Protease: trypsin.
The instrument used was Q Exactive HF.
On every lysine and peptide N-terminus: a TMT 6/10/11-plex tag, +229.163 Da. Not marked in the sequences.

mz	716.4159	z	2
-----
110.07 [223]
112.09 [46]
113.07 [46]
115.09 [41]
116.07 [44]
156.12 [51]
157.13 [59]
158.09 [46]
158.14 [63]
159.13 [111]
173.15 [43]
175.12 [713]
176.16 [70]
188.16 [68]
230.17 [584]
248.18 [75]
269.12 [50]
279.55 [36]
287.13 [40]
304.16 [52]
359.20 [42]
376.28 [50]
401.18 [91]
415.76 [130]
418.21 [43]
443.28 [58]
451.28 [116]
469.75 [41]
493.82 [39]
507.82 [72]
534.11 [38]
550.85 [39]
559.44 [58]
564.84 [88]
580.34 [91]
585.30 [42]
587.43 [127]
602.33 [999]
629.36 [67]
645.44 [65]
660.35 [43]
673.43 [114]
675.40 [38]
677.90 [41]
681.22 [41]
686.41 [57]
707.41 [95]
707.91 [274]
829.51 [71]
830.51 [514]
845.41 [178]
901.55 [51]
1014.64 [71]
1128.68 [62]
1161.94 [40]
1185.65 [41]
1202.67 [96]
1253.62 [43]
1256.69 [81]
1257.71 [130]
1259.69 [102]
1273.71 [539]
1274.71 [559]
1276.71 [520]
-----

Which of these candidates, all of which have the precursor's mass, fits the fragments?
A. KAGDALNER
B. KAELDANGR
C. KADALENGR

Answer: A, KAGDALNER. For the b and y ions, the match counts are 15 for A, 5 for B and 5 for C.

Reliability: confident
Interpreted peaks:
  112.09 imm(R-NH3)
  158.09 y_1-NH3
  175.12 y_1
  230.17 cleaved tag
  287.13 y_2-NH3
  304.16 y_2
  401.18 y_3-NH3
  415.76 b_4++
  418.21 y_3
  451.28 b_5++
  507.82 b_6++
  559.44 a_1
  564.84 b_7++
  585.30 y_5-NH3
  587.43 b_1
  602.33 y_5
  629.36 b_8++
  707.41 p-H2O++
  707.91 p-NH3++
  830.51 b_4
  845.41 y_8
  901.55 b_5
  1014.64 b_6
  1128.68 b_7